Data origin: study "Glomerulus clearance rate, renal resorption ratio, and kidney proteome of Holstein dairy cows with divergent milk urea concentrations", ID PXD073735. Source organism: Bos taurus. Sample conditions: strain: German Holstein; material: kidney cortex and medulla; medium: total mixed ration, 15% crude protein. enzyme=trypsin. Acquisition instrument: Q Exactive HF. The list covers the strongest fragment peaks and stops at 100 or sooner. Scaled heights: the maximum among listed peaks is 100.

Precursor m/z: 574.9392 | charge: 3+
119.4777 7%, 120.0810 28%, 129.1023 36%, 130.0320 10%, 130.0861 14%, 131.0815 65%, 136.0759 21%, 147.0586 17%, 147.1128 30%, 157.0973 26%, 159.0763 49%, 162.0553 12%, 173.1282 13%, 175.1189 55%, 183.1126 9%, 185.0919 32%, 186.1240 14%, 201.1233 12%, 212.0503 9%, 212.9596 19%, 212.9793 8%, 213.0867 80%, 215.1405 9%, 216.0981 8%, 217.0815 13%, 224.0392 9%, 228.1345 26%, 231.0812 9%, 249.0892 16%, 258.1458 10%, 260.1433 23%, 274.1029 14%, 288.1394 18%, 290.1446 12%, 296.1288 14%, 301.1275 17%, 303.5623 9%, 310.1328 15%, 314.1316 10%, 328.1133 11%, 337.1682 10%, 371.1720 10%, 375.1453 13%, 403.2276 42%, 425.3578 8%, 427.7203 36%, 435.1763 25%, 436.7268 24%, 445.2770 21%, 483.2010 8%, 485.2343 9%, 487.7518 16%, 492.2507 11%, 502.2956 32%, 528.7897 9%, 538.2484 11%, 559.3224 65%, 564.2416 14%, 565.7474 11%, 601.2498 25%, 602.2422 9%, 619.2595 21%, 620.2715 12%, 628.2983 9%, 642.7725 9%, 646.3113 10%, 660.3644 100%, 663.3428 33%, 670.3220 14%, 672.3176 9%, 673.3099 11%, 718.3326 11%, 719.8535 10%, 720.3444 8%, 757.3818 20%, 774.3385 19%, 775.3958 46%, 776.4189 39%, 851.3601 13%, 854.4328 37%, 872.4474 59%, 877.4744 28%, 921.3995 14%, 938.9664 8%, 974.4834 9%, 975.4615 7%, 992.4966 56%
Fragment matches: 175.1189 y1+; 290.1446 y2+; 403.2276 y3+; 502.2956 y4+; 559.3224 y5+; 660.3644 y6+; 775.3958 y7+; 872.4474 y8+; 436.7268 y8++; 718.3326 y13++; 288.1394 b2+; 435.1763 b3+; 851.3601 b7+; 757.3818 y7-H2O+; 854.4328 y8-H2O+; 427.7203 y8-H2O++; 485.2343 y9-H2O++; 371.1720 b3-CH4SO+; 619.2595 b5-H2O+; 147.0586 a1+; 260.1433 a2+; 258.1458 TGV internal; 274.1029 DTG internal; 314.1316 PDT internal; 328.1133 DPD internal
Peptide: C[+71.0371]IM[+15.9949]TTVDPDTGVIDR, 99%
Modifications: propionamide on C1 and oxidation on M3; Molecular formula: C70H119N19O27S2; Calculated monoisotopic mass: 1721.7964 Da; Backbone bonds with an ion: 10 of 14; Protein's organism: Bos taurus; Stretches of unproven order: C1-I2, T4-D7